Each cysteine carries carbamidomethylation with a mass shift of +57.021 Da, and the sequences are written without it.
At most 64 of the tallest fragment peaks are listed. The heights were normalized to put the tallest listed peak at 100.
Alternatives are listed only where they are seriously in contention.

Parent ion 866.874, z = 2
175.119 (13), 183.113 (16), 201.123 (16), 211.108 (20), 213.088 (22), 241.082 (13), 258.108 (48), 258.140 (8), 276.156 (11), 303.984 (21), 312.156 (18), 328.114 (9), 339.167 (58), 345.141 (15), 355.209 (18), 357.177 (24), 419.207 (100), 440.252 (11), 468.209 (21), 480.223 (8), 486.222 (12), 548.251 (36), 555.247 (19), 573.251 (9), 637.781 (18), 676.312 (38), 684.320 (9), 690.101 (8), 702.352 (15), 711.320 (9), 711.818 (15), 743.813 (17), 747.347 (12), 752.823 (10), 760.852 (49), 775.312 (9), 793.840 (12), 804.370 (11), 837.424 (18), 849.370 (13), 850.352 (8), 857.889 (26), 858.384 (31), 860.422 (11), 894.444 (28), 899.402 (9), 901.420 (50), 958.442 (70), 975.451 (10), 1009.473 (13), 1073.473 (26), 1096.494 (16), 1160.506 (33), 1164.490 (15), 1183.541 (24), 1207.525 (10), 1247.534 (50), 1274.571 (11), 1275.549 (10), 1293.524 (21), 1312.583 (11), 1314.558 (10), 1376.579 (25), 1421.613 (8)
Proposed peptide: EVQESSDGPGAQEPM(+15.99)R 75%; EVQESSDGPGAQEP(+15.99)MR 25%
Positional isomers that this scan does not fully resolve.
From protein: Endoplasmic reticulum resident protein 27 (ERP27, Q32L47) | Protein positions: 26-41 | Precursor neutral mass: 1731.733 Da
Peak annotations, assuming the first: y_1 175.119, y_3 419.207, y_4 548.251, y_5 676.312, y_6 747.347, y_7 804.370, y_8 901.420, y_9 958.442, y_10 1073.473, y_11 1160.506, y_12 1247.534, y_13 1376.579, y_14²⁺ 752.823, b_3 357.177, b_4 486.222, b_5 573.251, b_7 775.312, b_13 1314.558, y_3-CH4SO 355.209, y_8-CH4SO 837.424, y_9-CH4SO 894.444, y_10-CH4SO 1009.473, y_12-CH4SO 1183.541, y_13-CH4SO 1312.583, y_14-H2O²⁺ 743.813, y_15-NH3²⁺ 793.840, b_2-H2O 211.108, b_3-H2O 339.167, b_4-H2O 468.209, b_5-H2O 555.247, a_2 201.123, QE internal 258.108, QES internal 345.141

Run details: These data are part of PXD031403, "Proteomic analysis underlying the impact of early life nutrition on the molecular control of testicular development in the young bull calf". The analysed material came from Bos taurus. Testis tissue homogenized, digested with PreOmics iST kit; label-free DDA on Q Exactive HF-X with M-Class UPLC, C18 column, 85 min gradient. The sample: material: testes parenchyma. The protease here was trypsin. Fragmentation was carried out by HCD.